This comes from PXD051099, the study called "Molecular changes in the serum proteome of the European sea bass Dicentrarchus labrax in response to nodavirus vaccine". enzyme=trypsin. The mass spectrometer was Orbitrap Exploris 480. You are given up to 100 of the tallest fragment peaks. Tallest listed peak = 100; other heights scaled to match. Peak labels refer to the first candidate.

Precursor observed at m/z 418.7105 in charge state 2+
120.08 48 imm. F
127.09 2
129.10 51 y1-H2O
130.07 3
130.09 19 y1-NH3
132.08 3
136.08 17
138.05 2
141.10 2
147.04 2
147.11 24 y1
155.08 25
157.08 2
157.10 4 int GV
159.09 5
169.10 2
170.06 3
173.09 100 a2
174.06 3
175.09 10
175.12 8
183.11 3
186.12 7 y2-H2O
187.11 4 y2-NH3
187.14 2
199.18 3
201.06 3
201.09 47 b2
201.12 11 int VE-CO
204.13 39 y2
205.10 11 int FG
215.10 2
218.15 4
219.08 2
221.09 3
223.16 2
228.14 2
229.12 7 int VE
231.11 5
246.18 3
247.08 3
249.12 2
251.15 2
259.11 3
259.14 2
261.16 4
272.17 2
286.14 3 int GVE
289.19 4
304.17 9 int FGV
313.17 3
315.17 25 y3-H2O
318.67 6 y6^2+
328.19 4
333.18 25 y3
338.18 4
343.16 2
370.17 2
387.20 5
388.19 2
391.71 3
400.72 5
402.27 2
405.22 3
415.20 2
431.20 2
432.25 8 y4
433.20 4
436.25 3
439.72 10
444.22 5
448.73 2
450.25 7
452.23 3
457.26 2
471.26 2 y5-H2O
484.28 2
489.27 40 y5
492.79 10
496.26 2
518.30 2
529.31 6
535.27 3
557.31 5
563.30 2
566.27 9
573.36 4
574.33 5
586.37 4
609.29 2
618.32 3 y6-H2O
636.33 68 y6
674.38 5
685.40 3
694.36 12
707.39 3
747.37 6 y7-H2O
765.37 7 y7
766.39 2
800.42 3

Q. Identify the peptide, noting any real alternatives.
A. {"AEFGVEGK": "99%"}